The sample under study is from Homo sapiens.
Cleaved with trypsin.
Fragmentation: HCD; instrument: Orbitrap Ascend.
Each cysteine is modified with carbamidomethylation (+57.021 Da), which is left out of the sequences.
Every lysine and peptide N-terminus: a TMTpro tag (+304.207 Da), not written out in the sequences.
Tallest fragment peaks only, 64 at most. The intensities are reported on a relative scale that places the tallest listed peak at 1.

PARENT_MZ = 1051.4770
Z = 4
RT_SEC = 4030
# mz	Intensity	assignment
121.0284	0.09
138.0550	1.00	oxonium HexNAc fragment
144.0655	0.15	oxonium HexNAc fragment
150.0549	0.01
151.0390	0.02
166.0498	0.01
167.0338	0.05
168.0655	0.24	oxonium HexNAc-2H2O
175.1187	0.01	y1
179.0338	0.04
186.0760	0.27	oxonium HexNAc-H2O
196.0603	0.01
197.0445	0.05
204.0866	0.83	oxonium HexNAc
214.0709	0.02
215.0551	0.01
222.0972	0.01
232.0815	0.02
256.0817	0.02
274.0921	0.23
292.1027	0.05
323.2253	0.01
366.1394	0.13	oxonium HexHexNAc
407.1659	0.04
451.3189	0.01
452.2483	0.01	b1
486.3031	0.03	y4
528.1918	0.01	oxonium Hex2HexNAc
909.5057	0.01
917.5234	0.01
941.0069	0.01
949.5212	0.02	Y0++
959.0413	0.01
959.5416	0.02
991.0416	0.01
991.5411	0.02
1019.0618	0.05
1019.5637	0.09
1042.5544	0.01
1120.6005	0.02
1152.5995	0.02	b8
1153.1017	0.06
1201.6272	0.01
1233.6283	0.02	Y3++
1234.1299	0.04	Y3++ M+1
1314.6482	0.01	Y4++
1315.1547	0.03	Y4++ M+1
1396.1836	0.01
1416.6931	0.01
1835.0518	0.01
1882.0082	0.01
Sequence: M[Oxidation]IENGSLSFLPTLR, glycosylated (about 2305 Da of glycan, composition uncertain)
Certainty: 90%
Close rivals: nothing close
Neutral mass: 4201.879 Da